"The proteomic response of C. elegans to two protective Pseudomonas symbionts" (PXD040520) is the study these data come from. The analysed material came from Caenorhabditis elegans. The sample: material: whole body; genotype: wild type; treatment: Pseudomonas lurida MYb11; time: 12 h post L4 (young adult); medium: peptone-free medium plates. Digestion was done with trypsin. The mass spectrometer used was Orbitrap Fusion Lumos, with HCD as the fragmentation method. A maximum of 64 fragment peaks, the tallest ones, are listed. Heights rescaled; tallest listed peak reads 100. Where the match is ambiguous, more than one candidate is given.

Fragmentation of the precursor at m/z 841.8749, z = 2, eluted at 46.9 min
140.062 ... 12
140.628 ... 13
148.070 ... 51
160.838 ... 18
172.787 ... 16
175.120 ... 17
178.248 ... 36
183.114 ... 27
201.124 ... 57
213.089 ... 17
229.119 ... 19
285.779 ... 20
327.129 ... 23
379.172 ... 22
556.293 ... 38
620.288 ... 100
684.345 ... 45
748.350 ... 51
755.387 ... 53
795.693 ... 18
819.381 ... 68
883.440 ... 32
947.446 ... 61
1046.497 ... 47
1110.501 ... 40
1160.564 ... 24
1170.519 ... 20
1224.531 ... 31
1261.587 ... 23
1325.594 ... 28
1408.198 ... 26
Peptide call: EVETNYQAQGPSGM[Oxidation]R (99%)
Mods: oxidation on M14
Error: -0.8 ppm
Intensity explained: 59%
Bonds covered: 10 of 14
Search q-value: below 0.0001
Protein match: DUF19 domain-containing protein (nspg-13, Q95Y28)
Residues: 59-73
Protein's organism: Caenorhabditis elegans
Neutral mass: 1681.735 Da
Interpreted peaks: {"175.120": "y1", "201.124": "a2", "229.119": "b2", "379.172": "y3", "620.288": "y6", "684.345": "y7-CH4SO", "748.350": "y7", "755.387": "y8-CH4SO", "819.381": "y8", "883.440": "y9-CH4SO", "947.446": "y9", "1110.501": "y10", "1224.531": "y11", "1325.594": "y12"}